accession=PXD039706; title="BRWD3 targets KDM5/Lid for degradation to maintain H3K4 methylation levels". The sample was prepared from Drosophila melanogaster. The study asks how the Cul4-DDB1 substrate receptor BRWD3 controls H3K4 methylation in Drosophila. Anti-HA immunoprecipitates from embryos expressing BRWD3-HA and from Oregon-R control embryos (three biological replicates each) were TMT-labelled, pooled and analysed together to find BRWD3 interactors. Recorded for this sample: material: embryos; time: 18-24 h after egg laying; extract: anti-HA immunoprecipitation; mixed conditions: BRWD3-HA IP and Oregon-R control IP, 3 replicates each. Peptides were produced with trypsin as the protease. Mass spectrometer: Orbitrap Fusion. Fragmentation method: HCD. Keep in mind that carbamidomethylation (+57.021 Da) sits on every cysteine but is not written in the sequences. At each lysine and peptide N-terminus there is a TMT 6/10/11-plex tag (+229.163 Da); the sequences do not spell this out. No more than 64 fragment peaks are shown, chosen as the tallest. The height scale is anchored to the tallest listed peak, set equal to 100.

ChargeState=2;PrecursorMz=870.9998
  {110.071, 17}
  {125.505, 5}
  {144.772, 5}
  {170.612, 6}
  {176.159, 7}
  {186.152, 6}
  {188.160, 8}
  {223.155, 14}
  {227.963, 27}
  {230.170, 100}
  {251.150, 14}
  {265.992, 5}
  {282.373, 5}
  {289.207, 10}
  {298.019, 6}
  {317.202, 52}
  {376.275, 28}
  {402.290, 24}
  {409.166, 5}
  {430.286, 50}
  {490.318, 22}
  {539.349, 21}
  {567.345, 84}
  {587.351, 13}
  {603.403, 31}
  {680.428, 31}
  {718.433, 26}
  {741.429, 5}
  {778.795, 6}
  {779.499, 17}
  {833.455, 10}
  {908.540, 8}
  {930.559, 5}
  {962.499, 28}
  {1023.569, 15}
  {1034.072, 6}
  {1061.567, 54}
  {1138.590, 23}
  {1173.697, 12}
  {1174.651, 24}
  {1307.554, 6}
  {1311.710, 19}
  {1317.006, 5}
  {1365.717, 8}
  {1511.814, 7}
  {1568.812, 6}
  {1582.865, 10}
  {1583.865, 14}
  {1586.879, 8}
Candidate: SLHIVEDDLNK 0.99
Modified residues: only the fixed ones; Formula: C71[13C]8H131N17[15N]2O24; Calculated mass: 1739.9823 Da; Precursor error: +1.6 ppm; Intensity explained: 79%; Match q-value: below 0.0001; Order taken from the database: none
Fragment assignments:
  {110.071, 17} = immonium H
  {125.505, 5} = n/a
  {144.772, 5} = n/a
  {170.612, 6} = n/a
  {176.159, 7} = n/a
  {186.152, 6} = n/a
  {188.160, 8} = n/a
  {223.155, 14} = internal LH-CO
  {227.963, 27} = n/a
  {230.170, 100} = cleaved tag
  {251.150, 14} = internal LH
  {265.992, 5} = n/a
  {282.373, 5} = n/a
  {289.207, 10} = a1
  {298.019, 6} = n/a
  {317.202, 52} = b1
  {376.275, 28} = y1
  {402.290, 24} = a2
  {409.166, 5} = n/a
  {430.286, 50} = b2
  {490.318, 22} = y2
  {539.349, 21} = a3
  {567.345, 84} = b3
  {587.351, 13} = n/a
  {603.403, 31} = y3
  {680.428, 31} = b4
  {718.433, 26} = y4
  {741.429, 5} = n/a
  {778.795, 6} = n/a
  {779.499, 17} = b5
  {833.455, 10} = y5
  {908.540, 8} = b6
  {930.559, 5} = n/a
  {962.499, 28} = y6
  {1023.569, 15} = b7
  {1034.072, 6} = n/a
  {1061.567, 54} = y7
  {1138.590, 23} = b8
  {1173.697, 12} = n/a
  {1174.651, 24} = y8
  {1307.554, 6} = n/a
  {1311.710, 19} = y9
  {1317.006, 5} = n/a
  {1365.717, 8} = b10
  {1511.814, 7} = n/a
  {1568.812, 6} = n/a
  {1582.865, 10} = n/a
  {1583.865, 14} = n/a
  {1586.879, 8} = n/a